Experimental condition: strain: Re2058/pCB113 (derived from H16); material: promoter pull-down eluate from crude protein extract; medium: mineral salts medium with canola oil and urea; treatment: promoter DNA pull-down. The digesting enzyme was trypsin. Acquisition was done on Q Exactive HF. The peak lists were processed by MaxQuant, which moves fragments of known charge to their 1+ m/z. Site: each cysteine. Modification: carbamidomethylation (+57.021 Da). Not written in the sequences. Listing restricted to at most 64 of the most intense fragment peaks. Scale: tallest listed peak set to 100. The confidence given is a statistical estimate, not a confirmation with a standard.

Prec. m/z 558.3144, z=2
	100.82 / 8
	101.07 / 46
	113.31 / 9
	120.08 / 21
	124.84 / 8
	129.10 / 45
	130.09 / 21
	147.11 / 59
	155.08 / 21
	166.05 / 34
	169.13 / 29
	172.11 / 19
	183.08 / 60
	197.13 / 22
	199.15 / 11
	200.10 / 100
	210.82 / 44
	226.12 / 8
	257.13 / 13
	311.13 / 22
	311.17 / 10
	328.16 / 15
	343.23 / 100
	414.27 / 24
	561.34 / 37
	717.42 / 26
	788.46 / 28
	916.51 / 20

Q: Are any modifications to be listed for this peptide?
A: Nope.

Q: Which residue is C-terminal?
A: Lysine, written K.

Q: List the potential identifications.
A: AQQAGVFAPVK [0.99]

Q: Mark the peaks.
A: imm(Q) (101.07), imm(F) (120.08), y1-H2O (129.10), y1-NH3 (130.09), y1 (147.11), PV-CO internal (169.13), a2 (172.11), b2-NH3 (183.08), PV internal (197.13), b2 (200.10), b3-NH3 (311.13), b3 (328.16), y3 (343.23), y4 (414.27), y5 (561.34), y7 (717.42), y8 (788.46), y9 (916.51)

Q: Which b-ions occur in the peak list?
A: b2 and b3.

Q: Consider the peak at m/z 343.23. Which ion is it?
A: Identity of m/z 343.23: y3 - the last 3 residues (PVK), charge 1+.

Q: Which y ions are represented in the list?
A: y1, y3, y4, y5, y7, y8 and y9.